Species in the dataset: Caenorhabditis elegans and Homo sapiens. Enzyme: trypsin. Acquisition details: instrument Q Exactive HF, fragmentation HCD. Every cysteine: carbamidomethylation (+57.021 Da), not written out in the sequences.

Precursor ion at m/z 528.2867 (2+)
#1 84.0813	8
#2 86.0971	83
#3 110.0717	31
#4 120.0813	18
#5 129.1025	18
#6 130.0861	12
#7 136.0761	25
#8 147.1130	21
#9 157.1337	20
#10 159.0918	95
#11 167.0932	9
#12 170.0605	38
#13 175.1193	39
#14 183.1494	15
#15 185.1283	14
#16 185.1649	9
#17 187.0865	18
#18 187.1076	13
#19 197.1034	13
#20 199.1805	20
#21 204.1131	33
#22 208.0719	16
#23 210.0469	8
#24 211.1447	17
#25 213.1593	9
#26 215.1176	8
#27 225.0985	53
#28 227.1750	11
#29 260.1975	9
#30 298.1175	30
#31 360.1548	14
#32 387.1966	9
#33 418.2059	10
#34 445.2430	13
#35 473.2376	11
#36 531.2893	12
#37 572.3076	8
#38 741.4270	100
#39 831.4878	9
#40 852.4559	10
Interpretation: WQPLIQDR [0.98]
Modified residues: none
Elemental formula: C48H74N14O13
Precursor mass error: +2.7 ppm
Matched intensity: 49%
Cleavages seen: 4 of 7
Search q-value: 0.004
Precursor neutral mass: 1054.559 Da
Specificity: one end was not made by the enzyme
Order not shown by the fragments: W1-Q2, P3-L4, Q6-D7
Fragment assignments: 86.10 imm L/I | 159.09 imm W | 175.12 y(1) | 183.15 internal-PL-CO | 199.18 internal-LI-CO | 211.14 internal-PL | 227.18 internal-LI | 298.12 b(2)-NH3 | 418.21 y(3) | 531.29 y(4) | 741.43 y(6) | 852.46 y(7)-NH3